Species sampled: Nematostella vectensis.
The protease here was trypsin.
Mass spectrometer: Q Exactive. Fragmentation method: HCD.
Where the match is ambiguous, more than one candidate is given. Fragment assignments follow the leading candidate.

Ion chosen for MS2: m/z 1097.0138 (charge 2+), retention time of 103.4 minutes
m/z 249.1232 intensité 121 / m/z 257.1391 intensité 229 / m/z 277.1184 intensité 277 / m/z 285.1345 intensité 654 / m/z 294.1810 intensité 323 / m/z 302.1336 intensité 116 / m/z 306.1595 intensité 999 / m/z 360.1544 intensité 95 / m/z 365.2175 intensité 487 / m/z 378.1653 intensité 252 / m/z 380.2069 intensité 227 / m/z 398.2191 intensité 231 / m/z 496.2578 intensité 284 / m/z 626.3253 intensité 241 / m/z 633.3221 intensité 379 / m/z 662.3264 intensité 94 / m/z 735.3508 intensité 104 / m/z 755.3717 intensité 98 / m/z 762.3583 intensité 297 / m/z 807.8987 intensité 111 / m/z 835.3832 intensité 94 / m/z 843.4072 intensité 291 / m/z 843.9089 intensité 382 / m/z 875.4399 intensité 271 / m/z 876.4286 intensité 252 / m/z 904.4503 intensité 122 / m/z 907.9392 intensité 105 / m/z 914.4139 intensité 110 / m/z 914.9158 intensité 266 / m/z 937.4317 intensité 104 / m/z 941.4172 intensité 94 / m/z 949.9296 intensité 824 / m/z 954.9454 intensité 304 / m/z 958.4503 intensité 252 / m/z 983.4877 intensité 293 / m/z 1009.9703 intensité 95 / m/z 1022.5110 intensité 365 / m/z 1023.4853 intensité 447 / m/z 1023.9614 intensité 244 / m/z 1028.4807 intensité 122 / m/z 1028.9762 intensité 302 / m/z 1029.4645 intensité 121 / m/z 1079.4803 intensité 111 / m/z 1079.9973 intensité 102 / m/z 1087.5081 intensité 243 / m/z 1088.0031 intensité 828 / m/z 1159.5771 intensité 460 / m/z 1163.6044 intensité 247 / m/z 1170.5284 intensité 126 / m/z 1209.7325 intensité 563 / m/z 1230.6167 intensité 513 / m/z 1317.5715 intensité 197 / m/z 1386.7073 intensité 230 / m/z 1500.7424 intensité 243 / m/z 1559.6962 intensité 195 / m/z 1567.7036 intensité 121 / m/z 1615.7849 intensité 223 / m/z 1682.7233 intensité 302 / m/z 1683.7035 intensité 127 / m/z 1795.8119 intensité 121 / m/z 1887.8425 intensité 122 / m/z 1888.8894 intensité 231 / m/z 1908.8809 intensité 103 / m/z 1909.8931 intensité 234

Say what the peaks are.
y2 (306.1595), y5 (662.3264), y7 (904.4503), y9 (1163.6044), y12 (1567.7036), y13 (1682.7233), y14 (1795.8119), y15 (1908.8809), y15^2+ (954.9454), y16^2+ (1028.4807), b2 (285.1345), b3 (398.2191), b5 (626.3253), b6 (755.3717), b15 (1887.8425), b16^2+ (1009.9703), b3-H2O (380.2069), a2 (257.1391), parent-H2O^2+ (1088.0031), y15 isotope (1909.8931)

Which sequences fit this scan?
#1 HFILDEC(+57.02)DKMLEQLDMR: 99%
Probably mixed in: FETEANNGVAHFLEHMAFK (2+, m/z 1096.52): b2 (277.1184), y2 (294.1810), y3 (365.2175), b3 (378.1653), y4 (496.2578), y5 (633.3221), y6 (762.3583), y7 (875.4399), y8 (1022.5110), y9 (1159.5771), y10 (1230.6167), y12 (1386.7073), y13 (1500.7424)